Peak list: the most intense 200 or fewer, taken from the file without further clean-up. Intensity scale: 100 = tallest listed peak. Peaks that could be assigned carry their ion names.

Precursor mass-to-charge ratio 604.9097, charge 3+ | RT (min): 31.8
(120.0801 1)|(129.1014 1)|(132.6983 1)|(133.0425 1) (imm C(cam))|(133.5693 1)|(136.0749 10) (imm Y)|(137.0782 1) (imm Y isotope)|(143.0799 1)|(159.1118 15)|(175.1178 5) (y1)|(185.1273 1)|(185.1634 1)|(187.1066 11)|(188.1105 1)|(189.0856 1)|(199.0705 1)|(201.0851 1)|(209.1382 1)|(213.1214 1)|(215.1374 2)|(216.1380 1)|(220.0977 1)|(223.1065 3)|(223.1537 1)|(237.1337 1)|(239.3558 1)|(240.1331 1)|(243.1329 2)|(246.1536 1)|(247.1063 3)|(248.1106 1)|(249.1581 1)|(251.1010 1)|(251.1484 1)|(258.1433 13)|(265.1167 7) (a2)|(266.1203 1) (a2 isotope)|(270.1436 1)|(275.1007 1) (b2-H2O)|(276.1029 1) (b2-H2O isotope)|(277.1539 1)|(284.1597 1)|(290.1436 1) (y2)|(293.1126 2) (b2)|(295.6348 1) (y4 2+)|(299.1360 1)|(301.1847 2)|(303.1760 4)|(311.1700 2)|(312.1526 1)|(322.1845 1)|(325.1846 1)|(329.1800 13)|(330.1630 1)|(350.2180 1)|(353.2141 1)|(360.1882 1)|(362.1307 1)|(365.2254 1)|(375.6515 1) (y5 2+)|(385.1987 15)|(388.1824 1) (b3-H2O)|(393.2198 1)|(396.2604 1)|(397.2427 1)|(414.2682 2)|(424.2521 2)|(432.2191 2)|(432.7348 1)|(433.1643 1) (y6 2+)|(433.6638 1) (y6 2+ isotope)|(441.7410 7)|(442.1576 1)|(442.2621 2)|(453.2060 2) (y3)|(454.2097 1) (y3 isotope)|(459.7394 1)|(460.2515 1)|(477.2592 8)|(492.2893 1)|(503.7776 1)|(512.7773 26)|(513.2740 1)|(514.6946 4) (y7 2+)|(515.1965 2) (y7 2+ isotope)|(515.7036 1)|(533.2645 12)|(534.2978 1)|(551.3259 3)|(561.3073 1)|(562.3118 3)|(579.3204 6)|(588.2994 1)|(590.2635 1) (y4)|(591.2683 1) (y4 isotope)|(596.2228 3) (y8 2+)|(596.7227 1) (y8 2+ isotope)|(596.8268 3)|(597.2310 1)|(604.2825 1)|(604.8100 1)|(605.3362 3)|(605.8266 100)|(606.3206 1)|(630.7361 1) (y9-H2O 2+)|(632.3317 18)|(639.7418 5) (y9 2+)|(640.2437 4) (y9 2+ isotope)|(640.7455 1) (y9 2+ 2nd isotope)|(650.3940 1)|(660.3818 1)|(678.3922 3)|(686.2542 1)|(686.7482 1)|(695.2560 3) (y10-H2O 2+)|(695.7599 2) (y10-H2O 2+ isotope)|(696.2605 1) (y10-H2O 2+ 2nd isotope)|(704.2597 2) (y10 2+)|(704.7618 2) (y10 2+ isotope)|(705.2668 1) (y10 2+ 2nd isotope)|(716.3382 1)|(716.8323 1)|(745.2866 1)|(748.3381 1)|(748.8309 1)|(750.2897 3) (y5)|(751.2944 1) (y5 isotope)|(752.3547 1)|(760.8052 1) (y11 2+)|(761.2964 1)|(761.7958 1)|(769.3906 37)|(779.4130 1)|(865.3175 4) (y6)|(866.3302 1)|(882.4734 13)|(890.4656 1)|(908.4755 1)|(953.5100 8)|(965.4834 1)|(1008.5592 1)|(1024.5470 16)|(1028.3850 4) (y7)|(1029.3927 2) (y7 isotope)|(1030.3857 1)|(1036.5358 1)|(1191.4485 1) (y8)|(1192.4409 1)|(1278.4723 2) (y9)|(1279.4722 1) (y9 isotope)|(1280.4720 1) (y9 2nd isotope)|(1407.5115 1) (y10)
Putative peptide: EYLESYYDC[+57.0215]HYDR, probability 99%
Theoretical neutral mass: 1811.7097 Da | Mass error: -1.3 ppm | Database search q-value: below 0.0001 | Taxon: Caenorhabditis elegans

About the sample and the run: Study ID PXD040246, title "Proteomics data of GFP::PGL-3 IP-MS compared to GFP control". The sample was taken from Caenorhabditis elegans. Recorded for this sample: material: embryos; treatment: heat stress (26 °C); extract: GFP-Trap immunoprecipitation. The peptides come from proteins digested with trypsin. Instrument = Orbitrap Exploris 480; fragmentation = HCD.